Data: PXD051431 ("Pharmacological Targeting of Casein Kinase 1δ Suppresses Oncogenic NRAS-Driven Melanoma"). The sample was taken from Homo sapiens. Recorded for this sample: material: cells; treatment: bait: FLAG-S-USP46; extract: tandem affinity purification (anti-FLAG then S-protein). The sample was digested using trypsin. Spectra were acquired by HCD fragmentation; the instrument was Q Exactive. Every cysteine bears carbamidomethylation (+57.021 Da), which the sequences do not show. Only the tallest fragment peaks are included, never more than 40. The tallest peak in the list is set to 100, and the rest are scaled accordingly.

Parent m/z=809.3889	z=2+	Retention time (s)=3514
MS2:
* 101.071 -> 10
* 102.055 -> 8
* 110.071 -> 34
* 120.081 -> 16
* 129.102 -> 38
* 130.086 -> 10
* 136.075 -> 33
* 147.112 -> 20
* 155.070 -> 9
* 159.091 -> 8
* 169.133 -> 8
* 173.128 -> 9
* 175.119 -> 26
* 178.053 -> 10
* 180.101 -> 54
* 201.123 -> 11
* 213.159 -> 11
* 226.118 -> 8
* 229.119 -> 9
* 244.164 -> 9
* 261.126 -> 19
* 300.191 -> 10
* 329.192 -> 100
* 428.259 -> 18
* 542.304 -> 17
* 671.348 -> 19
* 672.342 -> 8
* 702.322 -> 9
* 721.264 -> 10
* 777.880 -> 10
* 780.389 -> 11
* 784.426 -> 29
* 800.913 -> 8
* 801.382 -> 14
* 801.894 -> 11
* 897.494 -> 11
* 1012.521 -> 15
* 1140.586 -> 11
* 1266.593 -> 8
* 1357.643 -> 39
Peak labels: {"y1+ +R": 175.12, "y3+ +PG": 329.19, "y4+ +V": 428.26, "y5+ +N": 542.30, "y6+ +E": 671.35, "y7+ +L": 784.43, "y10+ +QDI": 1140.59, "y12+ +GC": 1357.64, "b2+ +LM[+15.9949]": 261.13, "b6+": 721.26, "internal DI-CO": 201.12, "internal DI": 229.12, "immonium Q": 101.07, "immonium E": 102.06}
Likeliest peptide: LM[+15.9949]GCQDILENVPGR
Match confidence: 99%
Modified residues: oxidation on M2
Calculated mass: 1616.7651 Da
Bonds covered: 9 of 13
Protein: Serine/threonine-protein kinase N2 (PKN2, Q16513)
Organism: Homo sapiens
Precursor neutral mass: 1616.763 Da
Order taken from the database: L1-M2, G3-C4, Q5-D6, P12-G13